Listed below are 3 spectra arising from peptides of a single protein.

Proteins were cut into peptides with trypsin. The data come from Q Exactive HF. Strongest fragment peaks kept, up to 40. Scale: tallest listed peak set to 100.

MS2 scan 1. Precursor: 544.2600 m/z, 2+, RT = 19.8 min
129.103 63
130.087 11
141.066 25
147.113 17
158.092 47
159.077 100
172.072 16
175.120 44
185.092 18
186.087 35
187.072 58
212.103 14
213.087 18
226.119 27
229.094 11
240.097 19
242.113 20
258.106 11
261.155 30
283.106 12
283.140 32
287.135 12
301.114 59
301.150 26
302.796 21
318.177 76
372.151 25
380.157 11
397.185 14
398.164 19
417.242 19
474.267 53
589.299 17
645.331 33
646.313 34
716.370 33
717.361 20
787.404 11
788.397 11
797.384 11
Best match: DANAAGNGVGNK, near certain, 99%
Assignments: 129.10 y1-H2O, 130.09 y1-NH3, 147.11 y1, 158.09 AN-CO internal, 159.08 a2, 172.07 GN internal, 186.09 AN internal, 187.07 b2, 229.09 GNG internal, 261.16 y2, 283.11 b3-H2O, 301.11 b3, 301.15 y3-NH3, 318.18 y3, 372.15 b4, 417.24 y4, 474.27 y5, 645.33 y7, 716.37 y8, 787.40 y9

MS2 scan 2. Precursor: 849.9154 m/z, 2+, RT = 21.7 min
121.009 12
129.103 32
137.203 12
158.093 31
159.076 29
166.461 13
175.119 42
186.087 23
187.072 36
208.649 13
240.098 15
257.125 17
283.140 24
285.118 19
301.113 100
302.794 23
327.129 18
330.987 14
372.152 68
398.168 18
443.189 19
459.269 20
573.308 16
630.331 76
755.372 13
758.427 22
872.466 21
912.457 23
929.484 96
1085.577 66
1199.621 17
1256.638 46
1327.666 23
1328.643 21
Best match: DANAAGNGVGNKGNANVR, near certain, 99%
Assignments: 158.09 y1-NH3, 159.08 a2, 175.12 y1, 186.09 AN internal, 187.07 b2, 257.13 ANA internal, 301.11 b3, 372.15 b4, 443.19 b5, 459.27 y4, 573.31 y5, 630.33 y6, 758.43 y7, 872.47 y8, 912.46 y9-NH3, 929.48 y9, 1085.58 y11, 1199.62 y12, 1256.64 y13, 1327.67 y14

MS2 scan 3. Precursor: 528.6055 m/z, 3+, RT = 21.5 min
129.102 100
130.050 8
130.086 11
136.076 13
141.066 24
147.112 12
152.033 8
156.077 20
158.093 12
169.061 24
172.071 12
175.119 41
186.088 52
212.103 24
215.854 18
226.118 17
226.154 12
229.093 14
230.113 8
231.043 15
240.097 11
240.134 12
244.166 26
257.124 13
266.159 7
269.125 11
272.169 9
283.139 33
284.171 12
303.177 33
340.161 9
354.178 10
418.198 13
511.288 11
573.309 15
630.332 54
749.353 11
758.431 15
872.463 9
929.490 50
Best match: ANAAGNGVGNKGNANVR, near certain, 99%
Assignments: 158.09 a2, 169.06 b2-NH3, 175.12 y1, 186.09 b2, 229.09 GNG internal, 240.10 b3-NH3, 257.12 b3, 573.31 y5, 630.33 y6, 758.43 y7, 872.46 y8, 929.49 y9

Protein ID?
Hydrophobin (ALT_6773, A0AAN5YI07, Aspergillus lentulus).

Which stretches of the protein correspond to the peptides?
DANAAGNGVGNK (23-34), DANAAGNGVGNKGNANVR (23-40), ANAAGNGVGNKGNANVR (24-40).

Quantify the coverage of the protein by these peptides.
18 of 159 amino acid residues (11%).